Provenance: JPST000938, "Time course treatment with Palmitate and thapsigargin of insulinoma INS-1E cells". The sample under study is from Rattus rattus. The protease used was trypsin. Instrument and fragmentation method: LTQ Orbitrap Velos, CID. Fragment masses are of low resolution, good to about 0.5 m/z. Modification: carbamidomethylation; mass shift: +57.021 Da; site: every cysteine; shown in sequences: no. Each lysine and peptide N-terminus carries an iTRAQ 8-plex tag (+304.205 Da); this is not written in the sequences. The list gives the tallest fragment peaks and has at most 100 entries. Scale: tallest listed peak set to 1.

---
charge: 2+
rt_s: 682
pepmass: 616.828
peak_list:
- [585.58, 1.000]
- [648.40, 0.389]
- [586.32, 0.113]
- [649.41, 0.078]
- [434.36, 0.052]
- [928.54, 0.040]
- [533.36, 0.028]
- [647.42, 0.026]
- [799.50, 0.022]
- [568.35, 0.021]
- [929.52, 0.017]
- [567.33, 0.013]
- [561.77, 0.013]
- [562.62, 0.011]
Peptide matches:
1) EVDPQGQR (fairly high)
Modified residues: only the fixed ones | Chemical formula: C44[13C]7H85N16[15N]O18 | Calculated monoisotopic mass: 1231.6464 Da | Matched intensity: 87% | Bond coverage: 3 of 7 | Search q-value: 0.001 | From protein: Dynamin-1 (Dnm1, P21575) | Protein positions: 192-199 | Precursor neutral mass: 1231.641 Da | Residues whose order the peaks leave open: P4-R8
Fragment matches: 585.58 (y5) | 648.40 (b3) | 649.41 (b3 13C) | 434.36 (b1) | 533.36 (b2) | 799.50 (y7) | 568.35 (y5-NH3)